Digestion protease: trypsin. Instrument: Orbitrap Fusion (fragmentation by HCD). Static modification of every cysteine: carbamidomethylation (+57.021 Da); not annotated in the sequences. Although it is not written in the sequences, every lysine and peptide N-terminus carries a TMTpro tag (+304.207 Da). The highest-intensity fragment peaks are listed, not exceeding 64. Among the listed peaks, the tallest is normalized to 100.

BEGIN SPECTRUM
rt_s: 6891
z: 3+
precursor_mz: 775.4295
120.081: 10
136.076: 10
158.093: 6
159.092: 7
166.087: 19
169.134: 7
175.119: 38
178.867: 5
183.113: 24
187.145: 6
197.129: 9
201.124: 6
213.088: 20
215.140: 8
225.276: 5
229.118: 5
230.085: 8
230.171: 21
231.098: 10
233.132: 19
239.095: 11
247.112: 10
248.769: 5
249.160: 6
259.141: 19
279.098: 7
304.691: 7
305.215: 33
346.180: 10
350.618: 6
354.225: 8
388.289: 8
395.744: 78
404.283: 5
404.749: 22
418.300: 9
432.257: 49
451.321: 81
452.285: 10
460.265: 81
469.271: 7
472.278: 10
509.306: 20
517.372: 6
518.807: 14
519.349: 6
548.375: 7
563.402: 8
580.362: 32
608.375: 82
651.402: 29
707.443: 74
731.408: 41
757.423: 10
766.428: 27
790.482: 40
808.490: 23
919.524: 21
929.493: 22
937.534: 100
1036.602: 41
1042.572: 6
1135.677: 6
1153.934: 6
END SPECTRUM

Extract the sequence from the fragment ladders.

A precursor at m/z 775.4295 with charge 3+ means a neutral mass of 2323.267 Da.

y-ion series, C-terminus onward, starting at 19.018 (water plus a proton):
y1 451.321: +432.303 = K(+304.21)
y2 580.362: +129.041 = E
y3 651.402: +71.040 = A
y4 766.428: +115.026 = D
y5 929.493: +163.065 = Y
y6 1042.572: +113.079 = L/I
MH+ minus the last y ion: 1281.70 = an unread stretch

Take a proton (1.007) as the start and read the b series from the N-terminus:
b1 452.285: +451.278 = F with the terminal +304.21
b2 509.306: +57.021 = G
b3 608.375: +99.069 = V
b4 707.443: +99.068 = V
b5 808.490: +101.047 = T
b6 937.534: +129.044 = E
b7 1036.602: +99.068 = V
b8 1135.677: +99.075 = V

From b 1135.677, y 1042.572 and the neutral mass: 147.03 = M(+15.99)

matched_peptide = FGVVTEVVM[+15.9949]IYDAEK; calculated_mass = 2323.263 Da. Caveat: nothing in these steps tells L from I.

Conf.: very strong
Assigned peaks:
m/z 451.321: y1
m/z 580.362: y2
m/z 651.402: y3
m/z 766.428: y4
m/z 929.493: y5
m/z 1042.572: y6
m/z 452.285: b1
m/z 509.306: b2
m/z 608.375: b3
m/z 707.443: b4
m/z 808.490: b5
m/z 937.534: b6
m/z 1036.602: b7
m/z 1135.677: b8
m/z 790.482: b5-H2O
m/z 919.524: b6-H2O
m/z 183.113: VT-H2O internal
m/z 201.124: VT internal
m/z 213.088: TE-H2O internal
m/z 229.118: EV internal
m/z 231.098: TE internal
m/z 247.112: VM[+15.9949] internal
m/z 279.098: YD internal
m/z 346.180: VVM[+15.9949] internal
m/z 120.081: immonium F
m/z 136.076: immonium Y
m/z 305.215: whole tag